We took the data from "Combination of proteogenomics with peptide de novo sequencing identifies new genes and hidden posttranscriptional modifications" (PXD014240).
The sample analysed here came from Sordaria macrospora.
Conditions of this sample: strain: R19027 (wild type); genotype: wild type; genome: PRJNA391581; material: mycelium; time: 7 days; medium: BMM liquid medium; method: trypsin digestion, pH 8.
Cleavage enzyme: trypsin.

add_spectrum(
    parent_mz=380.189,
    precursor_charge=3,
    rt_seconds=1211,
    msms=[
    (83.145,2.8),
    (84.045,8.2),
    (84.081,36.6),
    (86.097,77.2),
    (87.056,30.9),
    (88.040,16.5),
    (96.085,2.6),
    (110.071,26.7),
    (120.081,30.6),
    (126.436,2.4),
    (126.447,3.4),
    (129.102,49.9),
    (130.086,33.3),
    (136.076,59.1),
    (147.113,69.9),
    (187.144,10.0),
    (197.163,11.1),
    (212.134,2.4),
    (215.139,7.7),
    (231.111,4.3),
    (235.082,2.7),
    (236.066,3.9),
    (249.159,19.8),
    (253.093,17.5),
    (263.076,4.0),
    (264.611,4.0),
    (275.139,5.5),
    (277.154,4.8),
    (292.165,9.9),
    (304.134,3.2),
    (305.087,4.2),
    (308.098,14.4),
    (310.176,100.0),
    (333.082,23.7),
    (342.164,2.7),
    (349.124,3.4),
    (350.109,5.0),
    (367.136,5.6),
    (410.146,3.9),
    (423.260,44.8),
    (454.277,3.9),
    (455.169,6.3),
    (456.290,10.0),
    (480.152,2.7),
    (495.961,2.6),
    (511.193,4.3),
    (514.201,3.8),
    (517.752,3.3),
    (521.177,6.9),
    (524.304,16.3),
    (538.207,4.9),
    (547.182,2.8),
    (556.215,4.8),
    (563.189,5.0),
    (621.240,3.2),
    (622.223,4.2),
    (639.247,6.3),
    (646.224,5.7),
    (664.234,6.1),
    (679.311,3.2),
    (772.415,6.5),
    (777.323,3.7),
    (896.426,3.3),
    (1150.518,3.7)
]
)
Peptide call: NDHFTTLYK
Chance of being right: 99%
Lower-ranked matches: n/a
Modified residues: none
Calculated monoisotopic mass: 1137.5455 Da
Protein: MINDY deubiquitinase domain-containing protein (SMACR_04097, A0A8S8ZK77)
Explained peaks:
m/z 84.08: Imm-K-NH3
m/z 86.10: Imm-L/I
m/z 87.06: a1
m/z 88.04: Imm-D
m/z 110.07: Imm-H
m/z 120.08: Imm-F
m/z 129.10: y1-H2O
m/z 130.09: y1-NH3
m/z 136.08: Imm-Y
m/z 147.11: y1
m/z 187.14: TL-CO internal
m/z 212.13: y3++
m/z 215.14: TL internal
m/z 249.16: LY-CO internal
m/z 253.09: DH internal
m/z 277.15: LY internal
m/z 292.17: y2-H2O
m/z 310.18: y2
m/z 349.12: b3-H2O
m/z 350.11: b3-NH3
m/z 367.14: b3
m/z 423.26: y3
m/z 514.20: b4
m/z 524.30: y4
m/z 772.42: y6